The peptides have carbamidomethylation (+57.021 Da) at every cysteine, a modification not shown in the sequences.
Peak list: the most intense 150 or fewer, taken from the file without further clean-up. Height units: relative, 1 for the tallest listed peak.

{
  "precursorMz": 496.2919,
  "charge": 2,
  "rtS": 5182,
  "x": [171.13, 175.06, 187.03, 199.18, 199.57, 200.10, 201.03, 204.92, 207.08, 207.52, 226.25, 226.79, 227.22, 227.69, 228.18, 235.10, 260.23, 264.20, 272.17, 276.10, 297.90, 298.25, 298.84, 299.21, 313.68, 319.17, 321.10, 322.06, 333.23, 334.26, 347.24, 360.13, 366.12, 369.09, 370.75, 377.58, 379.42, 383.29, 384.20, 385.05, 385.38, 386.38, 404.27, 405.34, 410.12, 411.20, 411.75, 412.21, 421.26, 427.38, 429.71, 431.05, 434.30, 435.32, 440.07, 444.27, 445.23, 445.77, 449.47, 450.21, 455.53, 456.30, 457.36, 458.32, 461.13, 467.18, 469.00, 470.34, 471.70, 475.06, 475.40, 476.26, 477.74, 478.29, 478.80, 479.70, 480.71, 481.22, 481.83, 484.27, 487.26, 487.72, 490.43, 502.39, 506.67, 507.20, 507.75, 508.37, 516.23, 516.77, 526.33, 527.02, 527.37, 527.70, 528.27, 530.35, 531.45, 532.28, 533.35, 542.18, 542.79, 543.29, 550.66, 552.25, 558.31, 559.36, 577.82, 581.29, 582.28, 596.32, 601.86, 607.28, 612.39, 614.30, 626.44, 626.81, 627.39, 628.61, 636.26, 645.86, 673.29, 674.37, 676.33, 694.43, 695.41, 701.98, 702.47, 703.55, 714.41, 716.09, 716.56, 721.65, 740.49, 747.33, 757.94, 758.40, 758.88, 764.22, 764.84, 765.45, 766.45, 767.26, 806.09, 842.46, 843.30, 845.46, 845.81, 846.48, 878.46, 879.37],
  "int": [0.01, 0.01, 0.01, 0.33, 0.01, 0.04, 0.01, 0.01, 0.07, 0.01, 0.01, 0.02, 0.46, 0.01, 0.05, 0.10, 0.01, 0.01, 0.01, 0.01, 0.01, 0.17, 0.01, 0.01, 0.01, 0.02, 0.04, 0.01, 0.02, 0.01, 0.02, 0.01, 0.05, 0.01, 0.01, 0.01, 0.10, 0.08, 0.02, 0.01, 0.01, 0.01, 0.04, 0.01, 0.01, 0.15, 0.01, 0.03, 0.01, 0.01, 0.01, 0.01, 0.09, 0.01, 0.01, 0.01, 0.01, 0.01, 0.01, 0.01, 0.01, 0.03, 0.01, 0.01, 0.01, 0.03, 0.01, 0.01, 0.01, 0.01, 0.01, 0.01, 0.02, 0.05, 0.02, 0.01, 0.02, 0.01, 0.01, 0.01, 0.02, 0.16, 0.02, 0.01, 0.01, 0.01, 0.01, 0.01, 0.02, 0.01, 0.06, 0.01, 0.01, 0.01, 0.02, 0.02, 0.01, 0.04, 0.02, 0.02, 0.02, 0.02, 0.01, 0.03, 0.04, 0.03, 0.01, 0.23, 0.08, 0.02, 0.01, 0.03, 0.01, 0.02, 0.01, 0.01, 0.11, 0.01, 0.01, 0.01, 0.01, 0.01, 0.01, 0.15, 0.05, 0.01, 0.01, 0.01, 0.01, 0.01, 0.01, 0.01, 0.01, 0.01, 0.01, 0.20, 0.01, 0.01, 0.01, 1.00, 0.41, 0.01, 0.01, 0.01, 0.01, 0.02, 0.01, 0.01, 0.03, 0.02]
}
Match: LLALFSAEK, probability 99%
Mods: none
Elemental formula: C47H78N10O13
Intensity explained: 58%
Cleavages seen: 6 of 8
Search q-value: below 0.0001
Source protein: Selenoprotein W (AB1Y20_019439, A0AB34JUG9)
Position in protein: 170-178
Organism: Prymnesium parvum
Measured neutral mass: 990.569 Da
Order not fixed by the main ion series: S6-E8
Fragment annotation: 199.18: a(2), 227.22: b(2), 298.25: b(3), 411.20: b(4), 434.30: y(4), 435.32: y(4) isotope, 558.31: b(5), 581.29: y(5), 582.28: y(5) isotope, 627.39: b(6)-18, 694.43: y(6), 695.41: y(6) isotope, 765.45: y(7), 766.45: y(7) isotope, 845.46: b(8), 878.46: y(8), 879.37: y(8) isotope

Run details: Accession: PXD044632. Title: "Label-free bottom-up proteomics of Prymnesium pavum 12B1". Organism: Prymnesium parvum. Experimental condition: strain: 12B1; material: lyophilized cell pellet; extract: tryptic peptides (urea/SDS lysate). The peptides come from proteins digested with trypsin. Fragment spectra were generated by CID and measured on Orbitrap Fusion. Low-resolution MS/MS; allow 0.5 m/z on fragment masses.